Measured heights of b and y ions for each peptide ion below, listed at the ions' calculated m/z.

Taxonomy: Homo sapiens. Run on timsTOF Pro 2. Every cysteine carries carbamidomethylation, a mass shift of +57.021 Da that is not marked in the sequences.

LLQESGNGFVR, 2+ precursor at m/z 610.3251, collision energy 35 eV
274.187: 27 "y2"
355.234: 30 "b3"
421.256: 48 "y3"
478.277: 55 "y4"
571.309: 39 "b5"
592.320: 39 "y5"
649.342: 77 "y6"
736.374: 95 "y7"
742.373: 34 "b7"
865.416: 100 "y8"
993.475: 61 "y9"
1106.559: 42 "y10"

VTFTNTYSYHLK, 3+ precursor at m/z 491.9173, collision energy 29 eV
397.256: 44 "y3"
405.711: 100 "y6^2"
513.256: 60 "y8^2"
560.319: 48 "y4"
563.282: 50 "b5"
563.780: 82 "y9^2"
637.314: 78 "y10^2"
647.351: 48 "y5"
664.320: 9 "b11^2"
664.330: 69 "b6"
810.414: 49 "y6"
911.462: 55 "y7"
1025.505: 27 "y8"
1126.553: 63 "y9"
1273.621: 69 "y10"

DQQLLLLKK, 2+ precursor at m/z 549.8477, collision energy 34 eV
275.208: 57 "y2"
372.151: 72 "b3"
388.292: 59 "y3"
485.235: 66 "b4"
501.376: 43 "y4"
598.320: 87 "b5"
614.460: 53 "y5"
711.404: 45 "b6"
727.544: 56 "y6"
855.603: 100 "y7"
983.661: 44 "y8"

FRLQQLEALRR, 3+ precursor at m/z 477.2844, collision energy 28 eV
258.174: 70 "y4^2"
273.163: 75 "b4^2"
337.193: 30 "b5^2"
443.267: 70 "y7^2"
507.296: 93 "y8^2"
515.341: 75 "y4"
545.319: 40 "b4"
563.838: 56 "y9^2"
628.367: 43 "b10^2"
644.384: 100 "y5"
673.378: 64 "b5"
757.468: 31 "y6"
786.462: 65 "b6"
885.526: 43 "y7"
915.505: 76 "b7"
986.542: 40 "b8"
1099.626: 31 "b9"

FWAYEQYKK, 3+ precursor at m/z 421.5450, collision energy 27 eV
275.208: 71 "y2"
334.155: 53 "b2"
405.192: 54 "b3"
429.721: 93 "y6^2"
438.271: 100 "y3"
465.240: 76 "y7^2"
566.330: 29 "y4"
695.372: 45 "y5"
858.436: 37 "y6"
929.473: 71 "y7"

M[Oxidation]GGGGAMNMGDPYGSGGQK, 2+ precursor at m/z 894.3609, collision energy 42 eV
332.193: 70 "y3"
389.214: 87 "y4"
447.166: 46 "b6"
476.246: 46 "y5"
533.268: 64 "y6"
578.206: 47 "b7"
692.249: 46 "b8"
696.331: 36 "y7"
793.384: 51 "y8"
823.290: 59 "b9"
880.311: 58 "b10"
908.411: 91 "y9"
965.432: 100 "y10"
995.338: 14 "b11"
1092.391: 6 "b12"
1096.473: 53 "y11"
1210.516: 51 "y12"
1255.454: 49 "b13"
1312.475: 38 "b14"
1341.556: 36 "y13"

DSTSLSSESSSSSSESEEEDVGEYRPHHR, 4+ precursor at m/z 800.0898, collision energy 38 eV
304.114: 60 "b3"
391.146: 48 "b4"
497.752: 83 "y7^2"
504.230: 39 "b5"
526.263: 76 "y8^2"
575.797: 100 "y9^2"
591.262: 88 "b6"
633.310: 60 "y10^2"
678.294: 39 "b7"
697.832: 50 "y11^2"
762.353: 32 "y12^2"
807.337: 46 "b8"
826.874: 40 "y13^2"
865.454: 26 "y6"
870.390: 39 "y14^2"
894.369: 25 "b9"
934.912: 67 "y15^2"
978.428: 63 "y16^2"
981.401: 33 "b10"
1021.944: 45 "y17^2"
1065.460: 57 "y18^2"
1108.976: 63 "y19^2"
1150.586: 59 "y9"
1152.492: 49 "y20^2"
1155.465: 37 "b12"
1196.008: 52 "y21^2"
1260.529: 54 "y22^2"
1304.045: 44 "y23^2"
1347.561: 47 "y24^2"

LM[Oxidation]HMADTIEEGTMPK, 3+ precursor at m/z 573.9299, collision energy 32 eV
244.166: 24 "y2"
398.186: 41 "b3"
408.673: 91 "b7^2"
503.250: 37 "y9^2"
529.226: 38 "b4"
533.275: 46 "y5"
600.263: 40 "b5"
662.318: 41 "y6"
715.290: 24 "b6"
791.360: 100 "y7"
816.338: 58 "b7"
904.444: 29 "y8"
929.422: 15 "b8"
1058.464: 20 "b9"
1345.576: 21 "b12"

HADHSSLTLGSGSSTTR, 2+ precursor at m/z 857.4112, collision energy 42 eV
324.130: 88 "b3"
461.189: 29 "b4"
548.221: 39 "b5"
695.332: 57 "y7"
748.337: 66 "b7"
849.385: 64 "b8"
966.485: 27 "y10"
1079.569: 61 "y11"
1163.544: 36 "b12"
1390.692: 45 "y14"
1576.756: 100 "y16"